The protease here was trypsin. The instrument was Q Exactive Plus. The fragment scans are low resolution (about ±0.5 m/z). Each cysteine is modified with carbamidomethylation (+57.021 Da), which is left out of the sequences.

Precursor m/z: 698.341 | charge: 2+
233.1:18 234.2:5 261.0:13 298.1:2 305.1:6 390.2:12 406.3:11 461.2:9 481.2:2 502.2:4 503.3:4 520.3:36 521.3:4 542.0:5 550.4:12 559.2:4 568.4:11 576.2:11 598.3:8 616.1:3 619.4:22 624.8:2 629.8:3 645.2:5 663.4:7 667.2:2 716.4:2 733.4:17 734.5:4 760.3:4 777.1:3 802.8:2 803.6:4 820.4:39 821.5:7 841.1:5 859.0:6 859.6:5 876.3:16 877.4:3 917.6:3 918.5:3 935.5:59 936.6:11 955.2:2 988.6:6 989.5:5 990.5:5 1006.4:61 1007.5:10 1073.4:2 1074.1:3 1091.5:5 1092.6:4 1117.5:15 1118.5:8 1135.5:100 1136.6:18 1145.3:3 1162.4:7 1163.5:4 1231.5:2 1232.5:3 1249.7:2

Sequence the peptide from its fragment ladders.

The precursor sits at m/z 698.341 with charge 2+, so the neutral mass is 1394.667 Da.

Series: y; read from: C-terminus; start: water plus a proton (19.018):
y ion 305.1: +286.1 = a stretch that the mass alone does not identify
y ion 406.3: +101.2 = T
y ion 520.3: +114.0 = N
y ion 619.4: +99.1 = V
y ion 733.4: +114.0 = N
y ion 820.4: +87.0 = S
y ion 935.5: +115.1 = D
y ion 1006.4: +70.9 = A
y ion 1135.5: +129.1 = E
Beyond the last y ion, up to the whole peptide (MH+): 260.2 = a gap, perhaps E + M, or F + L/I, or L/I + M(+15.99), or P + Y

b series, N-terminal end first, starting from the mass of a proton (1.007):
b2 261.0: +260.0 = a gap, perhaps E + M, or F + L/I, or L/I + M(+15.99), or P + Y
b3 390.2: +129.2 = E
b4 461.2: +71.0 = A
b5 576.2: +115.0 = D
b6 663.4: +87.2 = S
b ion 990.5: +327.1 = a stretch that the mass alone does not identify
b ion 1091.5: +101.0 = T
b ion 1162.4: +70.9 = A
What is left from the last b ion to MH+ less water: 215.3 = a gap, perhaps K/Q + S, or N + T

These steps get as far as {260.0}EADSNVNTA{215.3}, leaving the gaps open.

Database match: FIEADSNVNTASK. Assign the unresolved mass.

The gap of 260.0 is FI, calculated 260.152.
The gap of 215.3 is SK, calculated 215.127.
Calculated mass 1394.668 Da; observed 1394.667 Da.

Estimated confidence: 99%
Fragment matches: y3 305.1 | y4 406.3 | y5 520.3 | y6 619.4 | y7 733.4 | y8 820.4 | y9 935.5 | y10 1006.4 | y11 1135.5 | y11^2+ 568.4 | y12^2+ 624.8 | b2 261.0 | b3 390.2 | b4 461.2 | b5 576.2 | b6 663.4 | b9 990.5 | b10 1091.5 | b11 1162.4 | y5-18 502.2 | y5-17 503.3 | y7-17 716.4 | y9-17 918.5 | y11-18 1117.5 | b7-17 760.3 | b10-18 1073.4 | b12-17 1232.5 | a2 233.1 | y5 iso1 521.3 | y7 iso1 734.5 | y8 iso1 821.5 | y9 iso1 936.6 | y10 iso1 1007.5 | b10 iso1 1092.6 | y11 iso1 1136.6 | b11 iso1 1163.5